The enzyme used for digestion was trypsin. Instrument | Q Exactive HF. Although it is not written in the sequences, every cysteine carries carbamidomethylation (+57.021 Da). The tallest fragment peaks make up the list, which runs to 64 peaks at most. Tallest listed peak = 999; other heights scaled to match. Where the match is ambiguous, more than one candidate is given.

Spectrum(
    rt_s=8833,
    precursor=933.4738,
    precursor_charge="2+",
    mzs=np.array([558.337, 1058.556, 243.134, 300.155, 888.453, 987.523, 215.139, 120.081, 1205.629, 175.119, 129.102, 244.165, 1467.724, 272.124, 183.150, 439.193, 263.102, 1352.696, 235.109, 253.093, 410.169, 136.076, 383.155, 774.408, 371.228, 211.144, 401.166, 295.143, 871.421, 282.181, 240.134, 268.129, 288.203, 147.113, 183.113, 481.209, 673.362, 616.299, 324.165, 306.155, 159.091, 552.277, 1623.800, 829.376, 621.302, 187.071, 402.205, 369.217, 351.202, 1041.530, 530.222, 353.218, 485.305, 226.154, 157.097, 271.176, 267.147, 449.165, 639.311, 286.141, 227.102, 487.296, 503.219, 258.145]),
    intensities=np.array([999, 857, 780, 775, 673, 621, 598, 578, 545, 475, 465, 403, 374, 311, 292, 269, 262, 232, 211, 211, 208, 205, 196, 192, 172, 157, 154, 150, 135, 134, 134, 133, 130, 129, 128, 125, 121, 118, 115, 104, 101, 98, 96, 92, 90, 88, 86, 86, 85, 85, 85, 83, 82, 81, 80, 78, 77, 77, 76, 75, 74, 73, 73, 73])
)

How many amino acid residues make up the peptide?
17 residues in total.

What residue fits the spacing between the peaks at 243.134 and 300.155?
Taking the difference yields 57.021, in agreement with glycine (G), residue mass 57.021.

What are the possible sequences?
  IEGVDFFAVNTDAQALR [firm, 99%]

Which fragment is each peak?
175.119 -> y1, 288.203 -> y2, 487.296 -> y4, 558.337 -> y5, 673.362 -> y6, 774.408 -> y7, 888.453 -> y8, 987.523 -> y9, 1058.556 -> y10, 1205.629 -> y11, 1352.696 -> y12, 1467.724 -> y13, 1623.800 -> y15, 243.134 -> b2, 300.155 -> b3, 271.176 -> y2-NH3, 871.421 -> y8-NH3, 1041.530 -> y10-NH3, 215.139 -> a2, 129.102 -> internal GV-CO, 157.097 -> internal GV, 187.071 -> internal EG, 235.109 -> internal DF-CO, 263.102 -> internal DF, 267.147 -> internal FF-CO, 268.129 -> internal EGV-H2O, 272.124 -> internal GVD, 286.141 -> internal EGV, 295.143 -> internal FF, 401.166 -> internal EGVD, 410.169 -> internal DFF, 481.209 -> internal DFFA, 120.081 -> F immonium